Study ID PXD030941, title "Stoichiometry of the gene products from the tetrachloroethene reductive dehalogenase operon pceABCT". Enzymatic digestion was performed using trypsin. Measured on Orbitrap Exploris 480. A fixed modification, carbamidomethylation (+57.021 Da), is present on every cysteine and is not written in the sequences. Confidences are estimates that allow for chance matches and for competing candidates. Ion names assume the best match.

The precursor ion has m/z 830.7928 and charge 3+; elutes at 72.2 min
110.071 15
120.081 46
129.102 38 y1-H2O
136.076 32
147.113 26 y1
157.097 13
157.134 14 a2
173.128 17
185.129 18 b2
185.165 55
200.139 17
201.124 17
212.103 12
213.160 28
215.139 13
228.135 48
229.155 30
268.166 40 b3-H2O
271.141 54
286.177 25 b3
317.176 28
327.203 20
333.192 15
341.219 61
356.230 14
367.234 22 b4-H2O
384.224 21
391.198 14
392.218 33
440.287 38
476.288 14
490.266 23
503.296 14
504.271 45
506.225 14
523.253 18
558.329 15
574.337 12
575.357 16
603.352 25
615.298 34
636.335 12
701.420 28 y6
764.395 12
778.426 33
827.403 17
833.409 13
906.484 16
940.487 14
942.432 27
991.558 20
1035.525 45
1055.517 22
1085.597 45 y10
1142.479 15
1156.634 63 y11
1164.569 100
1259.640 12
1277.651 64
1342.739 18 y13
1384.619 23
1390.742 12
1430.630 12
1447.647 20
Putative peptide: ALTVPNPDVIQSVAGNNVAQELIK, very likely
Modifications: none; Calculated monoisotopic mass: 2489.3490 Da; Bond coverage: 7 of 23; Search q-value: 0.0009